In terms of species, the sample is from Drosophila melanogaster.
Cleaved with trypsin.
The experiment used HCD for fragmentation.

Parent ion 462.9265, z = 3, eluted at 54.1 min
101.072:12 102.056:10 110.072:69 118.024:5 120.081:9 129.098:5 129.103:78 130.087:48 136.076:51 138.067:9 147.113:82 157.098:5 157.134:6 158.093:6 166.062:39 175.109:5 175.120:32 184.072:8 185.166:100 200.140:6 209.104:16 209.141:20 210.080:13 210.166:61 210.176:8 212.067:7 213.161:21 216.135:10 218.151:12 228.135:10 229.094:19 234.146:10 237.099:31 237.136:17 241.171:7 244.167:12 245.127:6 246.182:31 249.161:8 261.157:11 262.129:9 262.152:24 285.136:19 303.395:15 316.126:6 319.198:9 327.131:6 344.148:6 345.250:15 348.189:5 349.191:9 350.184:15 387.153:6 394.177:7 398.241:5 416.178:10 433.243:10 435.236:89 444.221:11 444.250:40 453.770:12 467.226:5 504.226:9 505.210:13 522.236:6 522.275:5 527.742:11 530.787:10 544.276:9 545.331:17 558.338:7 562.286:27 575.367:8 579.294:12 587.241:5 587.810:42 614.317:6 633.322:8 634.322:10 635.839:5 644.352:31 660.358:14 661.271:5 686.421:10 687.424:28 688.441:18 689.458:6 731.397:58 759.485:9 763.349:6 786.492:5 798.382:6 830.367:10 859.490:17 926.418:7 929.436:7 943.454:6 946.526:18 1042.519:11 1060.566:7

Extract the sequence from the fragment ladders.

The precursor has m/z 462.9265 and charge 3+, which gives a neutral mass of 1385.758 Da.

The y-ion series, read from the C-terminus, with a start of 19.018 (water plus a proton):
y1 147.113: +128.095 = K
y2 246.182: +99.069 = V
y3 345.250: +99.068 = V
y5 545.331: +200.081 = tentatively A + E, order unknown
y6 660.358: +115.027 = D
y7 731.397: +71.039 = A
y8 859.490: +128.093 = K
y9 946.526: +87.036 = S
y10 1060.566: +114.040 = N
MH+ - last y ion: 326.20 = residues not identified by this step

b ladder (N-terminus first), start = proton (1.007):
b2 213.161: +212.154 = tentatively L/I + V, order unknown
b ion 1042.519: +829.358 = residues not identified by this step
Remaining mass between the last b ion and MH+ - H2O: 326.24 = residues not identified by this step

Joining the ladders at b 213.161 and y 1060.566: 114.05 = N

Together the steps give [212.154]NNSKAD[200.081]VVK, with each open stretch written as its mass.

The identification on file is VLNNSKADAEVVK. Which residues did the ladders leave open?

The gap of 212.154 is VL, calculated 212.152.
The gap of 200.081 is AE, calculated 200.080.
Total: 1385.751 Da calculated, 1385.758 Da from the precursor.

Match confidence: confident
Assignments:
ion	m/z
a2	185.166
y1	147.113
y1-H2O	129.103
y7	731.397
y1-NH3	130.087
y11++	587.810
y12++	644.352
y2	246.182
b2	213.161
y9	946.526
y5	545.331
y8	859.490
y3	345.250
y6	660.358
y11-NH3++	579.294
int NNSK	444.221
b10	1042.519
y10++	530.787
imm E	102.056
y10	1060.566
int ADAE	387.153
int NNS	316.126
y12-NH3++	635.839
y10-NH3++	522.275